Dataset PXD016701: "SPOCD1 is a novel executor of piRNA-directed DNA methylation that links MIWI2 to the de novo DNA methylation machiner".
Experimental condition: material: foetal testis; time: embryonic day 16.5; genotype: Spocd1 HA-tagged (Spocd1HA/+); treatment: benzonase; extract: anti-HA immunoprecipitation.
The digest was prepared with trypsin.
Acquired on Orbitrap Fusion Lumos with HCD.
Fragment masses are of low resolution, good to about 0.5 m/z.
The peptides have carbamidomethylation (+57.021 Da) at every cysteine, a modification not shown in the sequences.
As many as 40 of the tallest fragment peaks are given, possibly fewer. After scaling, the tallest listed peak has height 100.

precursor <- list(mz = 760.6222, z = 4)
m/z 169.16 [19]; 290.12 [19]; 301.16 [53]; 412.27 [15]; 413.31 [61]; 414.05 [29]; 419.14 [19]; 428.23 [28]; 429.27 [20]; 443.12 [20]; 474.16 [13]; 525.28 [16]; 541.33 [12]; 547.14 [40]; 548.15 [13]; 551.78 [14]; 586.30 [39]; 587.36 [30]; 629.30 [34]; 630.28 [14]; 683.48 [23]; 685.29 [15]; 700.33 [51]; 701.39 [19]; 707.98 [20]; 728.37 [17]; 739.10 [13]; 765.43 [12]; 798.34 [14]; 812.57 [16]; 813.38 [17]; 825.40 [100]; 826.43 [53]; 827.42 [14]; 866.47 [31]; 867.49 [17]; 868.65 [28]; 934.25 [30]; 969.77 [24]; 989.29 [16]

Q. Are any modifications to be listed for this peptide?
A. Negative.

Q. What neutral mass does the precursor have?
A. Using (m/z − 1.00728) × 4, the mass is 3038.460 Da.

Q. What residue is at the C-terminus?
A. It is lysine (K).

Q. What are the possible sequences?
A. {"CEEQPTEDIAMIEQPSKDIPVTVQPGK": "99%"}

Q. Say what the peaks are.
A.
ion	m/z
y8	825.40
y8²⁺	413.31
y8 13C	826.43
y3	301.16
b4	547.14
y6	629.30
y17²⁺	934.25
y16²⁺	868.65
y18²⁺	969.77
y13²⁺	683.48
y4	429.27
b3	419.14
b2	290.12
y7	728.37
b8	989.29
y4-NH3	412.27
y6 13C	630.28
b4 13C	548.15

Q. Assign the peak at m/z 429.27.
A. At m/z 429.27: y4, corresponding to the last 4 residues (QPGK), charge 1+.

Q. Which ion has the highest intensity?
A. m/z 825.40 is assigned as y8, that is, the last 8 residues (PVTVQPGK), charge 1+.

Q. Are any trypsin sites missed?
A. n = 1; after K17.